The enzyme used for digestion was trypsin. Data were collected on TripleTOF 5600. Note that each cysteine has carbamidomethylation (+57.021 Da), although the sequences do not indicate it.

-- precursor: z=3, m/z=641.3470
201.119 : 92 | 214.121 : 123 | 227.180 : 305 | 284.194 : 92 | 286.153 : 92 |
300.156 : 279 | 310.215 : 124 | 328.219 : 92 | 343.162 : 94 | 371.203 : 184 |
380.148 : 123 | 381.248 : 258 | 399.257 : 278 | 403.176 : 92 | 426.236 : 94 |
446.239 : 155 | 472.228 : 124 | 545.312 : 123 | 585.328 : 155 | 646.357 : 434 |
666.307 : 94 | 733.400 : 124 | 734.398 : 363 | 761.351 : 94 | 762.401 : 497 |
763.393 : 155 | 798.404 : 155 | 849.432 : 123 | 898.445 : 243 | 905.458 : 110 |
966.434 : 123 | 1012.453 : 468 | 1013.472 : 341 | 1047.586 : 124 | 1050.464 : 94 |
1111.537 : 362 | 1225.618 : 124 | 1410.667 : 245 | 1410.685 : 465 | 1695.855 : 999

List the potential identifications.
LITAIGEIVNHDTVVGDR (prob. 99%)

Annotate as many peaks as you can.
1695.855 y(16); 762.401 y(14)^2; 1410.685 y(13); 646.357 y(6); 1111.537 y(10); 227.180 b(2); 300.156 int IGE; 399.257 b(4); 381.248 b(4)-18; 898.445 y(8); 446.239 y(4); 310.215 b(3)-18; 214.121 int VN; 545.312 y(5); 328.219 b(3)